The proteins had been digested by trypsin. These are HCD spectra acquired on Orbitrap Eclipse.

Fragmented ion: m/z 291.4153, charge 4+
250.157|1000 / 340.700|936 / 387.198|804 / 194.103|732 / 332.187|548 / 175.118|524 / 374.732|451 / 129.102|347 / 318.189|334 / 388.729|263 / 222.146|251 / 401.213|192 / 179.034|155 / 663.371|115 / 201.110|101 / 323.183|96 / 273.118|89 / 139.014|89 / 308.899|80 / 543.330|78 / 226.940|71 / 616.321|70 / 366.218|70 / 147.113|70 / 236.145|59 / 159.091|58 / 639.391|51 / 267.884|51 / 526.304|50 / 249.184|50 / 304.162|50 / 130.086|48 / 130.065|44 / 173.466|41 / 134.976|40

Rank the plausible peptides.
LWSLHEHIK 95%

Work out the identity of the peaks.
- 387.20: b3
- 332.19: y5 2+
- 129.10: y1-H2O
- 388.73: y6 2+
- 663.37: y5
- 323.18: y5-H2O 2+
- 147.11: y1
- 159.09: imm(W)
- 526.30: y4
- 130.09: y1-NH3

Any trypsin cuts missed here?
The peptide contains none.

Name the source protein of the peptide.
Zinc finger protein 652 (Znf652, G3HJP5), residues 309 to 317.

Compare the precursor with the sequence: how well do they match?
Theory gives m/z 291.4146; the error is then +2.2 ppm.